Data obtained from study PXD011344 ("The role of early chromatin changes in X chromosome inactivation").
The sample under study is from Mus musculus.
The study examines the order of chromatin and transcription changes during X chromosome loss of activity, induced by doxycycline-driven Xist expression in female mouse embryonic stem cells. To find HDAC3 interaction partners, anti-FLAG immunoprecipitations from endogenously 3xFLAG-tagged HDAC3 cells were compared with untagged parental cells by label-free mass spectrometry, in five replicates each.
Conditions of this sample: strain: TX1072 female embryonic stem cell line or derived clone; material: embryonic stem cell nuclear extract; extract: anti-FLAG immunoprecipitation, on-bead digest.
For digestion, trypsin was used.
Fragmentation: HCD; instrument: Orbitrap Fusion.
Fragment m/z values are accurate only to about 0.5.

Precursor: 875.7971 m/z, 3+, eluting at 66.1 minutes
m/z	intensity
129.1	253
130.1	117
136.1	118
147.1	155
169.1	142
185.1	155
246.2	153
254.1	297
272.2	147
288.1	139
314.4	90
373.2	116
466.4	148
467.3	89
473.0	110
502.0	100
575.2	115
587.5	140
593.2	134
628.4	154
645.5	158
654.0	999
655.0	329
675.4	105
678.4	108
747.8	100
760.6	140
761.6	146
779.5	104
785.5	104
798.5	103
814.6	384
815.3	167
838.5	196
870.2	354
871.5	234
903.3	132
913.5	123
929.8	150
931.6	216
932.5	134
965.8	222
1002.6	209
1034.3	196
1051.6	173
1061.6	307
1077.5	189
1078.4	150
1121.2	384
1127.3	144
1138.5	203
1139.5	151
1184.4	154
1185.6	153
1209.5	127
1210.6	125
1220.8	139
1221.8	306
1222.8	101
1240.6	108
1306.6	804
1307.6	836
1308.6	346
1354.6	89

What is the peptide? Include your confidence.
LASLSSHAAELEEDLDTARKDLIK
Est. probability: 99%

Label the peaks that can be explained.
y22+++	814.6
y20++	1121.2
precursor-H2O+++	870.2
b3-H2O	254.1
y1-H2O	129.1
y17++	965.8
b9	838.5
y18++	1034.3
y19++	1077.5
y1	147.1
b2	185.1
b3	272.2
b21++	1127.3
b12	1209.5
y3	373.2
y8++ or y12+++	473.0
b23++	1240.6
b7-H2O	678.4

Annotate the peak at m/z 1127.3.
Peak m/z 1127.3 -> b21++: the first 21 residues (LASLSSHAAELEEDLDTARKD), charge 2+.